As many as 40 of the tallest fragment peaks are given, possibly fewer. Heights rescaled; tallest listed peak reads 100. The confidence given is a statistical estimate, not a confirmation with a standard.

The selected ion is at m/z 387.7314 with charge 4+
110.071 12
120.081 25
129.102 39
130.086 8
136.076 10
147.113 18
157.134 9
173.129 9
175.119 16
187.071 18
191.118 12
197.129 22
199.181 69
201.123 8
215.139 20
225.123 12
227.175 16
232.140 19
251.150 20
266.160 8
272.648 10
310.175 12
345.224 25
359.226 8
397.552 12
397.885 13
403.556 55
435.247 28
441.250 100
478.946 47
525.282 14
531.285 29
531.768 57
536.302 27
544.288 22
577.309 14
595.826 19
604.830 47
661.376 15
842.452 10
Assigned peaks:
147.113	y1+
310.175	y2+
544.288	y4+
272.648	y4++
842.452	y7+
536.302	y9++
604.830	y10++
403.556	y10+++
661.376	y11++
441.250	y11+++
478.946	y12+++
227.175	b2+
129.102	y1-H2O+
130.086	y1-NH3+
595.826	y10-H2O++
345.224	b6-NH3++
199.181	a2+
251.150	int(LH)
110.071	imm(H)
136.076	imm(Y)
Top hit: LILHTKLANPHYK
Confidence: very high
Elemental formula: C73H118N20O17 | Calculated mass: 1546.8984 Da | Mass error: -1.2 ppm | Precursor neutral mass: 1546.896 Da | Order not fixed by the main ion series: T5-K6, L7-N9, P10-H11

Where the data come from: Recorded for this sample: run type: standard. Fragmentation = HCD. Sample: chemically synthesised peptides.